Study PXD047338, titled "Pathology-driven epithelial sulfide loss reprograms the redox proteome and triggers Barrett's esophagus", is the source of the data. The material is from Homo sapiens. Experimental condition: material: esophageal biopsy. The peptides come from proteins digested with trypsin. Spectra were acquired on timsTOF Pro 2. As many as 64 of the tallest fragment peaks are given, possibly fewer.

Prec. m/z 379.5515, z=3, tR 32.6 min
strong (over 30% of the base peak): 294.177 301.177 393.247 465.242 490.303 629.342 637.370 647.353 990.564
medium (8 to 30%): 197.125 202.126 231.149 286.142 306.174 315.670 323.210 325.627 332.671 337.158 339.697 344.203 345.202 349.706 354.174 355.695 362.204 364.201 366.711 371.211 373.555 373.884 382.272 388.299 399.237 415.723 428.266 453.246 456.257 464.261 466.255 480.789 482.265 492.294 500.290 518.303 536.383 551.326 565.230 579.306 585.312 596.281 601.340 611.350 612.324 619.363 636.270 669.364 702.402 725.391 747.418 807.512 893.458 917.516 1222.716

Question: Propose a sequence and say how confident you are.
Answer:
- ENKKFPVFK [99%]

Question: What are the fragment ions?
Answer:
294.177	y2
393.247	y3
197.125	y3++
490.303	y4
637.370	y5
500.290	b4
647.353	b5
990.564	y8-NH3
354.174	b3-H2O
482.265	b4-H2O
629.342	b5-H2O
315.670	b5-NH3++
373.555	p-H2O+++
373.884	p-NH3+++

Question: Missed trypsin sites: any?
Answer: 2 (after K3 and K4).

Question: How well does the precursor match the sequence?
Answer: The calculated value is m/z 379.5536, and the resulting error is -5.5 ppm.

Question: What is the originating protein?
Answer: Cystatin-B (CSTB, P04080), residues 31 to 39.